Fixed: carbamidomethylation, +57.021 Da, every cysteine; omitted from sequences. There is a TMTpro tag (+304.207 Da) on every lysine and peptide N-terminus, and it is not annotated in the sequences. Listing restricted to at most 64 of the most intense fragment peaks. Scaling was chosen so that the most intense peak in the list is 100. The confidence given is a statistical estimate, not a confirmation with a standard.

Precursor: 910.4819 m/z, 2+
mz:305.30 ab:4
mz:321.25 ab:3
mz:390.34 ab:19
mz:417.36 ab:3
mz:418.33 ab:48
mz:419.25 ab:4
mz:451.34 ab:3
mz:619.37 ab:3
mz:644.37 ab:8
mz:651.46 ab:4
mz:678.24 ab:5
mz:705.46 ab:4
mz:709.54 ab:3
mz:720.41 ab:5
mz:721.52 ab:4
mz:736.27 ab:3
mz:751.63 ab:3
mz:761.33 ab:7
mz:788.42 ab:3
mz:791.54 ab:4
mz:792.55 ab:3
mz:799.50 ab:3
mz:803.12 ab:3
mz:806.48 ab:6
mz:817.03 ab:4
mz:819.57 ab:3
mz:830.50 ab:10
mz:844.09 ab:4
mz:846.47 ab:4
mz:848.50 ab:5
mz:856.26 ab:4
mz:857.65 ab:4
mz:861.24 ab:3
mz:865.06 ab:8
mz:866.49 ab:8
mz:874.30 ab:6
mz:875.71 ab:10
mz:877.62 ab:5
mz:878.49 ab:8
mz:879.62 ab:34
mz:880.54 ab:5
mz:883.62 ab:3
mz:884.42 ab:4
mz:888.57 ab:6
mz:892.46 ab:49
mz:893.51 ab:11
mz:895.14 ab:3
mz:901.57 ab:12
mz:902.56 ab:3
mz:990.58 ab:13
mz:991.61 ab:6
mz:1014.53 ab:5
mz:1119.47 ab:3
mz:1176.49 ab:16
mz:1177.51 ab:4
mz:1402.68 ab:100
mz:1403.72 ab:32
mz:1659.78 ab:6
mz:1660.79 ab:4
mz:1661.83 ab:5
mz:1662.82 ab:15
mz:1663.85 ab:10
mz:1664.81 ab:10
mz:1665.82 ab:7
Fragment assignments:
678.24,y5
806.48,y6
990.58,y8
1176.49,y10
1402.68,y12
418.33,b1
644.37,b3
830.50,b5
1014.53,b7
788.42,y6-H2O
883.62,b6-H2O
390.34,a1
419.25,b1 iso1
991.61,y8 iso1
1177.51,y10 iso1
1403.72,y12 iso1
Hits:
#1 LPEGEALQCLTER [high]
Modifications: only the fixed ones; Molecular formula: C71[13C]7H131N19[15N]2O26S; Calculated mass: 1818.9470 Da; Intensity explained: 46%; Backbone bonds with an ion: 5 of 12; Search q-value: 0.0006; Measured neutral mass: 1818.949 Da; Residues whose order the peaks leave open: P2-E3, G4-E5, A6-L7, C9-R13

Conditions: Origin (species): Homo sapiens. Conditions of this sample: strain: HEK293; material: streptavidin pulldown of cell lysate; extract: biotinylated proteins (BASU proximity labelling, streptavidin enrichment); mixed conditions: ZIKV sfRNA-BoxB or control RNA motif, Zika virus or mock infection. The digesting enzyme was trypsin. Mass spectrometer Q Exactive HF, fragmentation CID. The fragment scans are low resolution (about ±0.5 m/z).